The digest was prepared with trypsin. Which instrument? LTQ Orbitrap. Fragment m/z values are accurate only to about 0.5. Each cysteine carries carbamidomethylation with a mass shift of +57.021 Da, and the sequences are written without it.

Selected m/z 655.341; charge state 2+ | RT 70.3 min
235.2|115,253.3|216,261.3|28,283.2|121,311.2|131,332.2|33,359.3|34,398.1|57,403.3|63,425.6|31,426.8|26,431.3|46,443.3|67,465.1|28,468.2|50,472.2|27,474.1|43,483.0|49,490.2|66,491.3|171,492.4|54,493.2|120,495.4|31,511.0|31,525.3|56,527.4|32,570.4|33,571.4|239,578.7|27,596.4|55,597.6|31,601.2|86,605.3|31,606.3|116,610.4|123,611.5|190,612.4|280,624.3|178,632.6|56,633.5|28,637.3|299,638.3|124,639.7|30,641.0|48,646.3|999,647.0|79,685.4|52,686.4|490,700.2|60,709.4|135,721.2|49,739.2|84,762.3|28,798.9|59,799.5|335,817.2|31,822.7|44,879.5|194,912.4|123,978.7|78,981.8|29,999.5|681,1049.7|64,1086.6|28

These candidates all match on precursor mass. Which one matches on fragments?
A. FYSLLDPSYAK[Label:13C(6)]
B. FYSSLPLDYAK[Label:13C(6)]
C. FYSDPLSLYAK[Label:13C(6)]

A

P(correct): 99%
Fragment matches: precursor-H2O^2 at 646.3; y9 at 999.5; y6 at 686.4; y7 at 799.5; y5 at 571.4; b5 at 624.3; y9-H2O^2 at 491.3; b2 at 311.2; y8 at 912.4; a2 at 283.2; b4-H2O at 493.2; b5-H2O at 606.3; b6 at 739.2; b3 at 398.1; b9 at 1086.6